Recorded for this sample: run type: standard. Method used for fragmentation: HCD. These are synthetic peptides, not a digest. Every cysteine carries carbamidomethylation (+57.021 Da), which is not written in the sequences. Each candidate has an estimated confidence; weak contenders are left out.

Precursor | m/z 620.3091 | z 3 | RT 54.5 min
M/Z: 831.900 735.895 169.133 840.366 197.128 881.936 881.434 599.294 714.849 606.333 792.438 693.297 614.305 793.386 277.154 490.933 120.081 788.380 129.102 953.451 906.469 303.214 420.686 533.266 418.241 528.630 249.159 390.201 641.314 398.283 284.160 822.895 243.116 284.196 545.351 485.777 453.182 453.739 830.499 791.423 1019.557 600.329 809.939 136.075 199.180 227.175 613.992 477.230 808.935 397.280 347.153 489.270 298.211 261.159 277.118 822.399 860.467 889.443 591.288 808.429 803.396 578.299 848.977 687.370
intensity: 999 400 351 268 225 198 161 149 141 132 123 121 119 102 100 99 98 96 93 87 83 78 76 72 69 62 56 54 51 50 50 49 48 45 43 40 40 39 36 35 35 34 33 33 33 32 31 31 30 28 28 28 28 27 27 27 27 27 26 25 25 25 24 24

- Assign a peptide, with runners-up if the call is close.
  PVSFFTNLLFCDDRK
Estimated confidence: very high, 99%

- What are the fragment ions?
  120.081 -> F immonium; 129.102 -> y1-H2O; 169.133 -> a2; 197.128 -> b2; 199.180 -> internal LL-CO; 227.175 -> internal LL; 261.159 -> internal LF; 284.160 -> b3; 303.214 -> y2; 347.153 -> y5^2; 418.241 -> y3; 420.686 -> y6^2; 477.230 -> y7^2; 533.266 -> y4; 578.299 -> b5; 614.305 -> p-H2O^3; 641.314 -> y10^2; 693.297 -> y5; 714.849 -> y11^2; 788.380 -> y12^2; 793.386 -> b7; 822.895 -> y13-H2O^2; 831.900 -> y13^2; 840.366 -> y6; 881.434 -> y14^2; 881.936 -> y14^2 M+1; 889.443 -> b8-NH3; 906.469 -> b8; 953.451 -> y7; 1019.557 -> b9

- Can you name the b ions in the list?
  b2, b3, b5, b7, b8 and b9.